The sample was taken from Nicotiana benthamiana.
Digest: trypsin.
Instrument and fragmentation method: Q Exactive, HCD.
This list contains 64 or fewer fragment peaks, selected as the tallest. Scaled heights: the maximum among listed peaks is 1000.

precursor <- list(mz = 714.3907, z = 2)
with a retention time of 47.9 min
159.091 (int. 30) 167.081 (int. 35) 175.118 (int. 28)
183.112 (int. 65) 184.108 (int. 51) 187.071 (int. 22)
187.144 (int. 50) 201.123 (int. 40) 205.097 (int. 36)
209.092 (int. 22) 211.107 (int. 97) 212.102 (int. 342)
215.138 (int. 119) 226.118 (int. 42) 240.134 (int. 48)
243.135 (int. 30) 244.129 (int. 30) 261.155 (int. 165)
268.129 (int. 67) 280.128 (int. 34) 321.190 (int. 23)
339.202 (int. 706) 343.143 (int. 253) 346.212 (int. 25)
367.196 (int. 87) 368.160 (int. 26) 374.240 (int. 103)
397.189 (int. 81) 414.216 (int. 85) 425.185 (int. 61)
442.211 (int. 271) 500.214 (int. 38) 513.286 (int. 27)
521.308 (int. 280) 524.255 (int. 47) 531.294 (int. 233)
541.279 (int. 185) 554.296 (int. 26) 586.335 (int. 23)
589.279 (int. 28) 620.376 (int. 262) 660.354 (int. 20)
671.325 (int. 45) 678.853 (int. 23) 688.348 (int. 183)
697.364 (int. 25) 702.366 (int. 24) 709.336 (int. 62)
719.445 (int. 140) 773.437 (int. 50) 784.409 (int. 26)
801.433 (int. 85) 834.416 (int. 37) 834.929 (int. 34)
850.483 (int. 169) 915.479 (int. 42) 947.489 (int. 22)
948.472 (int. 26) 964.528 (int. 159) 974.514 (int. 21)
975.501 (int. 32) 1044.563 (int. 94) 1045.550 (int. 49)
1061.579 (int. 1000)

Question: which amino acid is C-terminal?
Lysine, symbol K.

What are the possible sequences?
  [Gln->pyro-Glu]-QVGVPNMVVFLNK, 99%

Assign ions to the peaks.
261.155 y2 | 374.240 y3 | 521.308 y4 | 620.376 y5 | 719.445 y6 | 850.483 y7 | 964.528 y8 | 1061.579 y9 | 531.294 y9^2 | 211.107 b2 | 268.129 b3 | 367.196 b4 | 709.336 b7 | 244.129 y2-17 | 1044.563 y9-17 | 183.112 a2 | 240.134 a3 | 339.202 a4 | 184.108 int(PN-28) | 212.102 int(PN) | 343.143 int(PNM) | 346.212 int(VVF) | 442.211 int(VPNM) | 541.279 int(PNMVV) | 688.348 int(PNMVVF)

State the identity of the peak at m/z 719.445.
The ion observed at m/z 719.445 is y6. It represents the last 6 residues (VVFLNK), charge 1+.